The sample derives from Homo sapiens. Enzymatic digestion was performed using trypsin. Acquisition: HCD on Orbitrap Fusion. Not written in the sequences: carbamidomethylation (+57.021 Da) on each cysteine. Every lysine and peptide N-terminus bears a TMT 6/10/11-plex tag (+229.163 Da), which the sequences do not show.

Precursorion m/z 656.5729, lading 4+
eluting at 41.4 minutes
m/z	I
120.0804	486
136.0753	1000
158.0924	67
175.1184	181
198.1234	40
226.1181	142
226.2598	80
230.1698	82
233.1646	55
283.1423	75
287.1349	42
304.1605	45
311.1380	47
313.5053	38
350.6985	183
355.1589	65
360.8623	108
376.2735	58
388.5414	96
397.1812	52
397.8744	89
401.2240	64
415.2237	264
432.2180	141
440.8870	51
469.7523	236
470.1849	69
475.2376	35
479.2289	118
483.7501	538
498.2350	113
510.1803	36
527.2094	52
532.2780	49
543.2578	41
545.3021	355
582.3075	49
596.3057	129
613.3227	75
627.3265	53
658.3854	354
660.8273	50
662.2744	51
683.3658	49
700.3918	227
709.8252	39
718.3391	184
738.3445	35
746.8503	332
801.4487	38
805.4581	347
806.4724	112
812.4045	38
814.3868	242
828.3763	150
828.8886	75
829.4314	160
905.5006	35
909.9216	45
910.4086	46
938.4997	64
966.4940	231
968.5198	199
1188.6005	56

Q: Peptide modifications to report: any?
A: No reportable modification.

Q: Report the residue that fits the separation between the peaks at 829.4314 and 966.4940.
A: Measured gap 137.0626 versus residue mass 137.0589: a match to histidine (H).

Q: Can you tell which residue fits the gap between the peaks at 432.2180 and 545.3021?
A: They sit 113.0841 apart, and that matches leucine or isoleucine (L/I) (residue mass 113.0841).

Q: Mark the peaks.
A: 120.0804 F immonium, 136.0753 Y immonium, 158.0924 y1-NH3, 175.1184 y1, 198.1234 internal PQ-CO, 226.1181 internal PQ, 230.1698 whole tag, 283.1423 internal YF-CO, 287.1349 y2-NH3, 304.1605 y2, 311.1380 internal YF, 350.6985 b4²⁺, 355.1589 internal PQE, 397.8744 b8³⁺, 415.2237 b5²⁺, 432.2180 y3, 440.8870 b9³⁺, 470.1849 internal PQED, 475.2376 b6-NH3²⁺, 479.2289 b10³⁺, 483.7501 b6²⁺, 498.2350 b11³⁺, 527.2094 internal PQEDG, 532.2780 b7²⁺, 545.3021 y4, 596.3057 b8²⁺, 658.3854 y5, 660.8273 b9²⁺, 683.3658 b4-NH3, 700.3918 b4, 709.8252 b10-NH3²⁺, 718.3391 b10²⁺, 738.3445 b11-NH3²⁺, 746.8503 b11²⁺, 805.4581 y6, 812.4045 b5-NH3, 828.3763 b12²⁺, 829.4314 b5, 909.9216 b13²⁺, 938.4997 a6, 966.4940 b6, 968.5198 y7, 1188.6005 y9

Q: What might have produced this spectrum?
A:
  RAQDEHPQEDGYYFLLQER, 99%